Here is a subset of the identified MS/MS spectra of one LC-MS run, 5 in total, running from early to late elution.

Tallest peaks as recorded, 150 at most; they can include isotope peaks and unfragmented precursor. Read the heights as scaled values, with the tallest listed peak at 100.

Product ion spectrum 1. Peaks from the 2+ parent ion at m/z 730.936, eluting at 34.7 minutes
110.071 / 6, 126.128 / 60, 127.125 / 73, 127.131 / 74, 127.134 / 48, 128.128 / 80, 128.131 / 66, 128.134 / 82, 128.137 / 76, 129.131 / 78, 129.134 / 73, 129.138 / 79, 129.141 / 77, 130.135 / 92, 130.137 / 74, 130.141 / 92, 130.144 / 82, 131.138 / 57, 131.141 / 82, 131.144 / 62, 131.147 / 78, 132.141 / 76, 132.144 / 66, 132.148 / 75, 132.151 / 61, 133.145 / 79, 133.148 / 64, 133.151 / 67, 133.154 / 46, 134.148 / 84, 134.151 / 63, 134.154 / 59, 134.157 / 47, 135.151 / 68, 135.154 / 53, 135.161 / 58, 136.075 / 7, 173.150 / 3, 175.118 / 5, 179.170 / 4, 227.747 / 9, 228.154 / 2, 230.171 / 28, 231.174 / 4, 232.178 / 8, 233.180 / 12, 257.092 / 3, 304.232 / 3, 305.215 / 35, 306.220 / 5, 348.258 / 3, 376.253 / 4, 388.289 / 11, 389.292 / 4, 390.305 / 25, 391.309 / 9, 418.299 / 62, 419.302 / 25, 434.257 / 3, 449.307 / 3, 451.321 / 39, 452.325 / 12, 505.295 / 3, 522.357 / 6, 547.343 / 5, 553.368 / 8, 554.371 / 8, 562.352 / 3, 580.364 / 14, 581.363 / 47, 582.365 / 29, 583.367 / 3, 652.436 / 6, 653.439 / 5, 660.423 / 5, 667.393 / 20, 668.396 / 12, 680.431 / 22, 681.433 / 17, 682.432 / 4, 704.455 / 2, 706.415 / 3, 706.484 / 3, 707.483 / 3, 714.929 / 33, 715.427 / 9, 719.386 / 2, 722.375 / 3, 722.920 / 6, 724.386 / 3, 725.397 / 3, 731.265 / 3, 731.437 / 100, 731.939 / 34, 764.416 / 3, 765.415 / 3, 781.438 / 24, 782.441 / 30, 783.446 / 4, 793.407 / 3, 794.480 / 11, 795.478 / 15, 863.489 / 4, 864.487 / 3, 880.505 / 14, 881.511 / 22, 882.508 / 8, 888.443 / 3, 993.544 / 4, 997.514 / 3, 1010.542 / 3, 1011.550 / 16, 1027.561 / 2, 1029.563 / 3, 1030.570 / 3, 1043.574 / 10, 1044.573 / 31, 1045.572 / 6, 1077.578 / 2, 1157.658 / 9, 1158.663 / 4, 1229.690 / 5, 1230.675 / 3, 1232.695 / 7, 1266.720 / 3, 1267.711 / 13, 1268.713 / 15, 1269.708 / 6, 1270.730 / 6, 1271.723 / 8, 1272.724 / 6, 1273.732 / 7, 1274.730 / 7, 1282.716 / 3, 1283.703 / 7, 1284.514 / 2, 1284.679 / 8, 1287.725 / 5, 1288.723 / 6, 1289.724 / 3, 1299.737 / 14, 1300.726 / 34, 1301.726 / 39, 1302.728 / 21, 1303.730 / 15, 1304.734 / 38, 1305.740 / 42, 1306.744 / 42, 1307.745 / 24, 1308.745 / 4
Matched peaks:
ion	m/z
reporter ion	126.128
reporter ion	127.125
reporter ion	127.131
reporter ion	127.134
reporter ion	128.128
reporter ion	128.131
reporter ion	128.134
reporter ion	128.137
reporter ion	129.131
reporter ion	129.134
reporter ion	129.138
reporter ion	129.141
reporter ion	130.135
reporter ion	130.137
reporter ion	130.141
reporter ion	130.144
reporter ion	131.138
reporter ion	131.141
reporter ion	131.144
reporter ion	131.147
reporter ion	132.141
reporter ion	132.144
reporter ion	132.148
reporter ion	132.151
reporter ion	133.145
reporter ion	133.148
reporter ion	133.151
reporter ion	133.154
reporter ion	134.148
reporter ion	134.151
reporter ion	134.154
reporter ion	134.157
reporter ion	135.151
reporter ion	135.154
reporter ion	135.161
imm. Y	136.075
cleaved tag	305.215
cleaved tag isotope	306.220
a1	390.305
a1 isotope	391.309
b1	418.299
b1 isotope	419.302
y1	451.321
y1 isotope	452.325
a2	553.368
y2-H2O	562.352
y2	580.364
b2	581.363
b2 isotope	582.365
b2 2nd isotope	583.367
a3	652.436
a3 isotope	653.439
y3	667.393
y3 isotope	668.396
b3	680.431
b3 isotope	681.433
b3 2nd isotope	682.432
y4-NH3	764.416
y4	781.438
b4	794.480
b5-H2O	863.489
b5-H2O isotope	864.487
y5	880.505
b5	881.511
b5 isotope	882.508
b6	1010.542
y6	1043.574
Suggested sequence: (+304.21)-LYVNSEK(+304.21) (confidence 99%)

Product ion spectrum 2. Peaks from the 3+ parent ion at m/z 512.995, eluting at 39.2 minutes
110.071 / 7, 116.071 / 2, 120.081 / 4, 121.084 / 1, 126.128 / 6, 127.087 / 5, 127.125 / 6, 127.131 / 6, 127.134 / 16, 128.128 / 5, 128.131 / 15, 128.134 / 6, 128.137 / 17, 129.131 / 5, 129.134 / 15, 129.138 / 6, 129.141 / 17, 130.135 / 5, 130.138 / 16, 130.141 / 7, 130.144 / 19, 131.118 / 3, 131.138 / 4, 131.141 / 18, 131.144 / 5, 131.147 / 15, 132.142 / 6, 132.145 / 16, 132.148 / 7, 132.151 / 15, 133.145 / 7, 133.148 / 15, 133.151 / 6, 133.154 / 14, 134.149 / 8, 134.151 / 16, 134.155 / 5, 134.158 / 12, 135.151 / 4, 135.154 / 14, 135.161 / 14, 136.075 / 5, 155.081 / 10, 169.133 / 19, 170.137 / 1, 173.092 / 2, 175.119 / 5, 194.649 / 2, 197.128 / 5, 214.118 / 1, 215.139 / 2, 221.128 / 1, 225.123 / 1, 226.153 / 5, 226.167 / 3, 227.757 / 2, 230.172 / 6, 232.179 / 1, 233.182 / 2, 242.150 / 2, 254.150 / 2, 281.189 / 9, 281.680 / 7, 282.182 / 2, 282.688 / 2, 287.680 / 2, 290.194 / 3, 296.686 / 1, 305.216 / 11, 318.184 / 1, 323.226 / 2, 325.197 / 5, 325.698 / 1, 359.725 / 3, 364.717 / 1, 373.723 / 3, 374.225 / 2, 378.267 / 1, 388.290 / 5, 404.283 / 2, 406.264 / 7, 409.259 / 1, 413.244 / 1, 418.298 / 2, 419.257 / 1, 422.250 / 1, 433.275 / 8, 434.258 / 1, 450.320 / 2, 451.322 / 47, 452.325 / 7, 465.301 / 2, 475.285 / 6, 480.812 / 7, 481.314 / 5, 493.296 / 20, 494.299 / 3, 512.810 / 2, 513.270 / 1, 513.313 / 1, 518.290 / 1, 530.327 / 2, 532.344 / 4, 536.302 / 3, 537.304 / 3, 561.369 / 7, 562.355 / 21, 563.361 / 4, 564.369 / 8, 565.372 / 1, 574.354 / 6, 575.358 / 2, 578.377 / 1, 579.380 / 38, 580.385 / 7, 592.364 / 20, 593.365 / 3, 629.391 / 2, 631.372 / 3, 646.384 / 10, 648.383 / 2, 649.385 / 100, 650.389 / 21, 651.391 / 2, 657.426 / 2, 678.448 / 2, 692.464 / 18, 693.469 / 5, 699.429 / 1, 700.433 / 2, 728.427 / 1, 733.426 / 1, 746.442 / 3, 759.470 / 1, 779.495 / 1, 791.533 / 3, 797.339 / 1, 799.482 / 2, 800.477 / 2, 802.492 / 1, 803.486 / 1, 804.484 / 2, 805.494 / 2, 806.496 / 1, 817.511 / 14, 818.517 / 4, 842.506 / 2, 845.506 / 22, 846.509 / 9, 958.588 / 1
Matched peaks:
ion	m/z
reporter ion	126.128
internal-GP-CO	127.087
reporter ion	127.125
reporter ion	127.131
reporter ion	127.134
reporter ion	128.128
reporter ion	128.131
reporter ion	128.134
reporter ion	128.137
reporter ion	129.131
reporter ion	129.134
reporter ion	129.138
reporter ion	129.141
reporter ion	130.135
reporter ion	130.138
reporter ion	130.141
reporter ion	130.144
reporter ion	131.138
reporter ion	131.141
reporter ion	131.144
reporter ion	131.147
reporter ion	132.142
reporter ion	132.145
reporter ion	132.148
reporter ion	132.151
reporter ion	133.145
reporter ion	133.148
reporter ion	133.151
reporter ion	133.154
reporter ion	134.149
reporter ion	134.151
reporter ion	134.155
reporter ion	134.158
reporter ion	135.151
reporter ion	135.154
reporter ion	135.161
internal-GP	155.081
internal-PV-CO	169.133
internal-PV-CO isotope	170.137
internal-PV	197.128
y1 2+	226.167
internal-IQ	242.150
internal-VGP	254.150
y2-NH3 2+	281.680
y2-NH3 2+ isotope	282.182
y2 2+	290.194
cleaved tag	305.216
a1	378.267
b1	406.264
y1	451.322
y1 isotope	452.325
a2	465.301
b2-H2O	475.285
b2	493.296
b2 isotope	494.299
y2-H2O	561.369
y2-NH3	562.355
y2-NH3 isotope	563.361
a3	564.369
a3 isotope	565.372
b3-H2O	574.354
b3-H2O isotope	575.358
y2	579.380
y2 isotope	580.385
b3	592.364
b3 isotope	593.365
b4-H2O	631.372
b4	649.385
b4 isotope	650.389
b4 2nd isotope	651.391
y3	692.464
y3 isotope	693.469
b5-H2O	728.427
b5	746.442
y4	791.533
a6	817.511
a6 isotope	818.517
b6	845.506
b6 isotope	846.509
b7	958.588
Suggested sequence: (+304.21)-TSVGPVIQK(+304.21) (confidence 90%)

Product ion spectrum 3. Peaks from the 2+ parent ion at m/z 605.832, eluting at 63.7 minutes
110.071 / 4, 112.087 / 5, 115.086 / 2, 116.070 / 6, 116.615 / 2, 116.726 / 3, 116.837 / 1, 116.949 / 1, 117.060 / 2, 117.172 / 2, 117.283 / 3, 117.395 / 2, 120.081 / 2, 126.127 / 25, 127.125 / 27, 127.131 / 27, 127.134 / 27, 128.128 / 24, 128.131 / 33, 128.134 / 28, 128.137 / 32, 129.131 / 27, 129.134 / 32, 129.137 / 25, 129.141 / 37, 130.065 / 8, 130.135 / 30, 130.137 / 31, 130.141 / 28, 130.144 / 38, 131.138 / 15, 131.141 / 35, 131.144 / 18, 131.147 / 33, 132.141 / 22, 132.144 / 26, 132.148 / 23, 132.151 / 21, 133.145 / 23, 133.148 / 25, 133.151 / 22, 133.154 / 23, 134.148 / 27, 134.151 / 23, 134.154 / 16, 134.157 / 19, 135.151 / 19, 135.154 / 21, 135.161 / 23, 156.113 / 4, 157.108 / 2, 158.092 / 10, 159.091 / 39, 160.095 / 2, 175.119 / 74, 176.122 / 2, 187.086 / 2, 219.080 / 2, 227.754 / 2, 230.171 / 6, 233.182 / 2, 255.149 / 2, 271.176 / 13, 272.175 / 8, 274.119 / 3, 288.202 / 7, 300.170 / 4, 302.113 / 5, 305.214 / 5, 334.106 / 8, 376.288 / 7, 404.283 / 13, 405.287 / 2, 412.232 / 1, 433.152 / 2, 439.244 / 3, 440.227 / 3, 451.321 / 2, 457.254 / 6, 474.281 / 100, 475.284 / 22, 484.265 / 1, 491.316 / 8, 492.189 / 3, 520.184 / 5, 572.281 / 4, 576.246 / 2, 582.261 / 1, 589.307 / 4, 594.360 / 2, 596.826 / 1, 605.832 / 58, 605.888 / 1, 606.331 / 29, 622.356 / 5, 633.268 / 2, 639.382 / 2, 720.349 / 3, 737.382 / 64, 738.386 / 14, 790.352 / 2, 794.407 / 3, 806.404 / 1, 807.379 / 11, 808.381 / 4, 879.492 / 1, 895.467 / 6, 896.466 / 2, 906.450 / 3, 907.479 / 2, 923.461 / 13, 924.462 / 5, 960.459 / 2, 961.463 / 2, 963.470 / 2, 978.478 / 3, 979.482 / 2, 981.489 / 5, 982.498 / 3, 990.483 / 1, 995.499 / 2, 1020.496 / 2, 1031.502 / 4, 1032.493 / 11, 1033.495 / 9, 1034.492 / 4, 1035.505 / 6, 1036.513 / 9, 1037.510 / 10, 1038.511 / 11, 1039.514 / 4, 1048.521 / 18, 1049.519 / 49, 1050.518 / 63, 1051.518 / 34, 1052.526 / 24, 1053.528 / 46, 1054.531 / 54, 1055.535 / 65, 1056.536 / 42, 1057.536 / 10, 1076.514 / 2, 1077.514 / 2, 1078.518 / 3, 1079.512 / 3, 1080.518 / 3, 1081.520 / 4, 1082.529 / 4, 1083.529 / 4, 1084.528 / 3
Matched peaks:
ion	m/z
imm. R-NH3	112.087
reporter ion	126.127
reporter ion	127.125
reporter ion	127.131
reporter ion	127.134
reporter ion	128.128
reporter ion	128.131
reporter ion	128.134
reporter ion	128.137
reporter ion	129.131
reporter ion	129.134
reporter ion	129.137
reporter ion	129.141
reporter ion	130.135
reporter ion	130.137
reporter ion	130.141
reporter ion	130.144
reporter ion	131.138
reporter ion	131.141
reporter ion	131.144
reporter ion	131.147
reporter ion	132.141
reporter ion	132.144
reporter ion	132.148
reporter ion	132.151
reporter ion	133.145
reporter ion	133.148
reporter ion	133.151
reporter ion	133.154
reporter ion	134.148
reporter ion	134.151
reporter ion	134.154
reporter ion	134.157
reporter ion	135.151
reporter ion	135.154
reporter ion	135.161
y1-H2O	157.108
y1-NH3	158.092
imm. W	159.091
imm. W isotope	160.095
y1	175.119
y1 isotope	176.122
internal-SM	219.080
y2-NH3	271.176
internal-WL-CO	272.175
internal-DW-CO	274.119
y2	288.202
internal-WL	300.170
internal-DW	302.113
cleaved tag	305.214
internal-SMD	334.106
a1	376.288
b1	404.283
b1 isotope	405.287
internal-MDW	433.152
y3-NH3	457.254
y3	474.281
y3 isotope	475.284
b2	491.316
internal-SMDW	520.184
y4-NH3	572.281
y4	589.307
a3	594.360
p-H2O 2+	596.826
p 2+	605.832
p 2+ isotope	606.331
b3	622.356
y5	720.349
b4	737.382
b4 isotope	738.386
y6-NH3	790.352
y6	807.379
y6 isotope	808.381
a5	895.467
a5 isotope	896.466
b5	923.461
b5 isotope	924.462
Suggested sequence: (+304.21)-VSMDWLR (confidence 99%)

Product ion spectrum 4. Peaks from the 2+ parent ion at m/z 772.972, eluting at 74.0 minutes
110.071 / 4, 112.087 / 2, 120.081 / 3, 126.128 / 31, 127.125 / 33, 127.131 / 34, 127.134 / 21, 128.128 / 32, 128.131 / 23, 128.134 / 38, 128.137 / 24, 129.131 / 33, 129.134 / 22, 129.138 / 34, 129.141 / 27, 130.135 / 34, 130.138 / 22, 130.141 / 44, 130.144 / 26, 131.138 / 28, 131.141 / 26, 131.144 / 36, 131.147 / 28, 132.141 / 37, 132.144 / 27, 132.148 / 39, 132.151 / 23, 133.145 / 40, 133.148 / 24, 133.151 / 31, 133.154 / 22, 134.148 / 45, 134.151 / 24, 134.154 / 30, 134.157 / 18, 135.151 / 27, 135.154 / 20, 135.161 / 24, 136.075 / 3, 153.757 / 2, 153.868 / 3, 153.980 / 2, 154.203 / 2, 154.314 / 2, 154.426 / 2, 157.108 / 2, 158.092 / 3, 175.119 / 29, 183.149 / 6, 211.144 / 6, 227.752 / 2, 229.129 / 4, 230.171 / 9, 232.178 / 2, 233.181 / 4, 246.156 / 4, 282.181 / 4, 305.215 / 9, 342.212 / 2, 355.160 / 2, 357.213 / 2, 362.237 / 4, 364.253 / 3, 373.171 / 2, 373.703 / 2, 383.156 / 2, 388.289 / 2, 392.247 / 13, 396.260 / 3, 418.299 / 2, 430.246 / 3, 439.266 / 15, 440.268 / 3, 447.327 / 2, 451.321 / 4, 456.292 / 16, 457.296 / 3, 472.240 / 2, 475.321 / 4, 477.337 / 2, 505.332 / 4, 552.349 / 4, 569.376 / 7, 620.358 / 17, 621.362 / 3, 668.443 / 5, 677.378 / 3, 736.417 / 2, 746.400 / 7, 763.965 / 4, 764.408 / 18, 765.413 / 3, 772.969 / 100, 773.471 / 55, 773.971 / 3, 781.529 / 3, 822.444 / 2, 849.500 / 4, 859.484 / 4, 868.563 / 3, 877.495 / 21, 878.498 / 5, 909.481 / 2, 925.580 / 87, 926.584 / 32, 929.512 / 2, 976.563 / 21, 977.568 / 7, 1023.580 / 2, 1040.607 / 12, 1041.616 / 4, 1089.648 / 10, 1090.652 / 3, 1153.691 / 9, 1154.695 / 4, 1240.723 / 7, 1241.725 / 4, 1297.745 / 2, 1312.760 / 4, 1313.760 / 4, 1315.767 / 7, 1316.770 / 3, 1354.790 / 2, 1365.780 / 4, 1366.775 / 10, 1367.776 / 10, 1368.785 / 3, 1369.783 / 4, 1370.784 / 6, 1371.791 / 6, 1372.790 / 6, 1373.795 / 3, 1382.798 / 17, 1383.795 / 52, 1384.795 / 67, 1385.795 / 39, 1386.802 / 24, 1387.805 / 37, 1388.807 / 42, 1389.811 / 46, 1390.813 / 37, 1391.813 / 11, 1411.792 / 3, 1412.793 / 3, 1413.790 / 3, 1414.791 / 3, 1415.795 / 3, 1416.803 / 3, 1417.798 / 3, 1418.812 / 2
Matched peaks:
ion	m/z
imm. R-NH3	112.087
reporter ion	126.128
reporter ion	127.125
reporter ion	127.131
reporter ion	127.134
reporter ion	128.128
reporter ion	128.131
reporter ion	128.134
reporter ion	128.137
reporter ion	129.131
reporter ion	129.134
reporter ion	129.138
reporter ion	129.141
reporter ion	130.135
reporter ion	130.138
reporter ion	130.141
reporter ion	130.144
reporter ion	131.138
reporter ion	131.141
reporter ion	131.144
reporter ion	131.147
reporter ion	132.141
reporter ion	132.144
reporter ion	132.148
reporter ion	132.151
reporter ion	133.145
reporter ion	133.148
reporter ion	133.151
reporter ion	133.154
reporter ion	134.148
reporter ion	134.151
reporter ion	134.154
reporter ion	134.157
reporter ion	135.151
reporter ion	135.154
reporter ion	135.161
y1-H2O	157.108
y1-NH3	158.092
y1	175.119
internal-LP-CO	183.149
internal-LP	211.144
y2-NH3	229.129
y2	246.156
internal-PLA	282.181
cleaved tag	305.215
y3-NH3	342.212
internal-GSIV	357.213
a1	364.253
internal-IDGS	373.171
b1	392.247
y4-NH3	439.266
y4-NH3 isotope	440.268
y4	456.292
y4 isotope	457.296
a2	477.337
b2	505.332
y5-NH3	552.349
y5	569.376
b3	620.358
b3 isotope	621.362
y6	668.443
b4	677.378
a5	736.417
b5-H2O	746.400
p-H2O 2+	763.965
b5	764.408
b5 isotope	765.413
p 2+	772.969
p 2+ isotope	773.471
p 2+ 2nd isotope	773.971
y7	781.529
a6	849.500
b6-H2O	859.484
y8	868.563
b6	877.495
b6 isotope	878.498
y9	925.580
y9 isotope	926.584
b7	976.563
b7 isotope	977.568
y10-NH3	1023.580
y10	1040.607
y10 isotope	1041.616
b8	1089.648
b8 isotope	1090.652
y11	1153.691
y11 isotope	1154.695
Suggested sequence: (+304.21)-SIDGSIVLPLAR (confidence 99%)

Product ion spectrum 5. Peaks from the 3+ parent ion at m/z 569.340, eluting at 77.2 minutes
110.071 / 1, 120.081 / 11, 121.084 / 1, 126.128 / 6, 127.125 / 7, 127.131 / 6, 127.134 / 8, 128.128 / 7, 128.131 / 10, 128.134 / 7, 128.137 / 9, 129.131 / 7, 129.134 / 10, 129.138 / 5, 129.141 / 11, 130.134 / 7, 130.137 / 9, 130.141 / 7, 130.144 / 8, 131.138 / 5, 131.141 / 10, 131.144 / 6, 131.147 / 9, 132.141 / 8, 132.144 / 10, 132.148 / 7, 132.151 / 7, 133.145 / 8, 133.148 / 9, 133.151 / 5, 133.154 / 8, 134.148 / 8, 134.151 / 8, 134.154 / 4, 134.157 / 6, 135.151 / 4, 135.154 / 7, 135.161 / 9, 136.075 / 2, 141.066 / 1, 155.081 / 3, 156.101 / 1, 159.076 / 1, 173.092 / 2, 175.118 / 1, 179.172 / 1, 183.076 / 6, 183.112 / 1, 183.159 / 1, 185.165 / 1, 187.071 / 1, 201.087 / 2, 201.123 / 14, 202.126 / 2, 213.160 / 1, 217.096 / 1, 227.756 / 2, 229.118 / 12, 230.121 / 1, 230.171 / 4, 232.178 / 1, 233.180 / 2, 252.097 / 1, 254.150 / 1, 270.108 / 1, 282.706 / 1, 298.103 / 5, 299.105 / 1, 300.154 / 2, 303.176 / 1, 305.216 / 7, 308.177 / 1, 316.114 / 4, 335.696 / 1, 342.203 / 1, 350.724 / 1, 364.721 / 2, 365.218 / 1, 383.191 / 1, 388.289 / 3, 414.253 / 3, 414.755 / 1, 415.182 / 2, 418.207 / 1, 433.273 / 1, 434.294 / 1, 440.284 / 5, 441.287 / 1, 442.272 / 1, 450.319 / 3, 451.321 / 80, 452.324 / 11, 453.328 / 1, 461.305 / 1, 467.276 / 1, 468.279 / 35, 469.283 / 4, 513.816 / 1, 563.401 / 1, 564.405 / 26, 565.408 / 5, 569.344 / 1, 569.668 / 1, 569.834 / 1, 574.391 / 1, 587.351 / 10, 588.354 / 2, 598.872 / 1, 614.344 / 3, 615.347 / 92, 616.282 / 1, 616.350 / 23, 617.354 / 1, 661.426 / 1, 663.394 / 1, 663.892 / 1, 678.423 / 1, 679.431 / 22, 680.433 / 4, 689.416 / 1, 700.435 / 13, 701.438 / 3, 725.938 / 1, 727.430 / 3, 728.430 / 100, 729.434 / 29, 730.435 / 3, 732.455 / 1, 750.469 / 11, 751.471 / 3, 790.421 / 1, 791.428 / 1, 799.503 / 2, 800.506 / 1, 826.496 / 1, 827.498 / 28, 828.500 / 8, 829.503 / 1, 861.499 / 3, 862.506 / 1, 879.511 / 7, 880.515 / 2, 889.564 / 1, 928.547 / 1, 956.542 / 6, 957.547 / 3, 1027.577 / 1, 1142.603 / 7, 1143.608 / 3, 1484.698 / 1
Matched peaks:
ion	m/z
imm. F	120.081
imm. F isotope	121.084
reporter ion	126.128
reporter ion	127.125
reporter ion	127.131
reporter ion	127.134
reporter ion	128.128
reporter ion	128.131
reporter ion	128.134
reporter ion	128.137
reporter ion	129.131
reporter ion	129.134
reporter ion	129.138
reporter ion	129.141
reporter ion	130.134
reporter ion	130.137
reporter ion	130.141
reporter ion	130.144
reporter ion	131.138
reporter ion	131.141
reporter ion	131.144
reporter ion	131.147
reporter ion	132.141
reporter ion	132.144
reporter ion	132.148
reporter ion	132.151
reporter ion	133.145
reporter ion	133.148
reporter ion	133.151
reporter ion	133.154
reporter ion	134.148
reporter ion	134.151
reporter ion	134.154
reporter ion	134.157
reporter ion	135.151
reporter ion	135.154
reporter ion	135.161
imm. Y	136.075
internal-AD-CO	159.076
internal-EA-CO	173.092
internal-EA-H2O	183.076
internal-IV-CO	185.165
internal-AD	187.071
internal-EA	201.087
internal-VE-CO	201.123
internal-VE-CO isotope	202.126
internal-IV	213.160
internal-VE	229.118
internal-VE isotope	230.121
y2 2+	282.706
internal-EAD-H2O	298.103
internal-EAD-H2O isotope	299.105
internal-VEA	300.154
cleaved tag	305.216
internal-EAD	316.114
internal-IVE	342.203
internal-VEAD	415.182
y1-NH3	434.294
a1	440.284
a1 isotope	441.287
y1	451.321
y1 isotope	452.324
y1 2nd isotope	453.328
b1	468.279
b1 isotope	469.283
y2	564.405
y2 isotope	565.408
a2	587.351
a2 isotope	588.354
b2	615.347
b2 isotope	616.350
b2 2nd isotope	617.354
y3-H2O	661.426
y3	679.431
y3 isotope	680.433
a3	700.435
a3 isotope	701.438
b3	728.430
b3 isotope	729.434
b3 2nd isotope	730.435
y4-H2O	732.455
y4	750.469
y4 isotope	751.471
a4	799.503
a4 isotope	800.506
b4	827.498
b4 isotope	828.500
b4 2nd isotope	829.503
y5-H2O	861.499
y5-H2O isotope	862.506
y5	879.511
y5 isotope	880.515
a5	928.547
b5	956.542
b5 isotope	957.547
b6	1027.577
b7	1142.603
b7 isotope	1143.608
Suggested sequence: (+304.21)-YFIVEADIK(+304.21) (confidence 99%)

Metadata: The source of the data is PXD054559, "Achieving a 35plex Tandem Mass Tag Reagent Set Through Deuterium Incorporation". The sample material stems from Homo sapiens. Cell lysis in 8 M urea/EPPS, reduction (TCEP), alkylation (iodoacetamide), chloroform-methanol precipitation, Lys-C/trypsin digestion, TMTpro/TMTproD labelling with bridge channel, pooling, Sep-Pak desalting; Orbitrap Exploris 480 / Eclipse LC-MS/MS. Sample conditions: material: cells. Digestion protease: trypsin. Note that fragmentation was by HCD.